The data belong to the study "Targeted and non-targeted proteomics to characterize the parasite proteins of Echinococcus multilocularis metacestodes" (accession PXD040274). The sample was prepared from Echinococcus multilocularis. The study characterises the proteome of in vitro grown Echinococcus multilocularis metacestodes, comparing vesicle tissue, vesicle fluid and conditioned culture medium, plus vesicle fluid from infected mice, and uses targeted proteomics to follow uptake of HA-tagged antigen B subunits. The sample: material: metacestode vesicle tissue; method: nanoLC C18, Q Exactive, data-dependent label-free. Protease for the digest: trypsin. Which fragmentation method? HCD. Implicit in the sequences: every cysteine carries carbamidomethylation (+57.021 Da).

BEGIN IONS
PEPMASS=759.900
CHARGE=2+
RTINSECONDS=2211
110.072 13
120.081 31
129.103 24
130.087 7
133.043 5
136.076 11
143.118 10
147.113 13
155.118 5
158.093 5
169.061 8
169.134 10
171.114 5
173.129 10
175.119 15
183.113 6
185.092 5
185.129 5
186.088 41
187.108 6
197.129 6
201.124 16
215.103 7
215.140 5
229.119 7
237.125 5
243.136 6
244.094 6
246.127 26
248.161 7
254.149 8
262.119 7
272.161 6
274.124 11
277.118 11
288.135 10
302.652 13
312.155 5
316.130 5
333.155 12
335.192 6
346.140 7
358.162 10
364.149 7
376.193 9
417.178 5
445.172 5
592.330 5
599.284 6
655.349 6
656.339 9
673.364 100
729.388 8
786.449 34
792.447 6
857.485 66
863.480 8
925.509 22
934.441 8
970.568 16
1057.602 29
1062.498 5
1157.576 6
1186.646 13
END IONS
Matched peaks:
imm F: 120.081
internal IG-28: 143.118
a2: 158.093
b2-17: 169.061
internal IG: 171.114
internal SI-28: 173.129
y1: 175.119
internal SI-18: 183.113
internal PS: 185.092
internal IA: 185.129
b2: 186.088
internal SI: 201.124
internal SIA-18: 254.149
internal NF: 262.119
internal SIA: 272.161
internal FE: 277.118
b3-17: 316.130
b3: 333.155
internal FES-18: 346.140
internal FES: 364.149
y4: 376.193
b4-17: 445.172
y7-18: 655.349
y7-17: 656.339
y7: 673.364
y8: 786.449
y9: 857.485
y10: 970.568
y11: 1057.602
y12: 1186.646
Best hit: ANFESIALPSIGSGR (99%)
Modified residues: none; Formula: C66H107N19O22; Theoretical neutral mass: 1517.7838 Da; Intensity explained: 63%; From protein: H2A histone family member Y (EmuJ_000688200, A0A068YAX9); Neutral mass: 1517.785 Da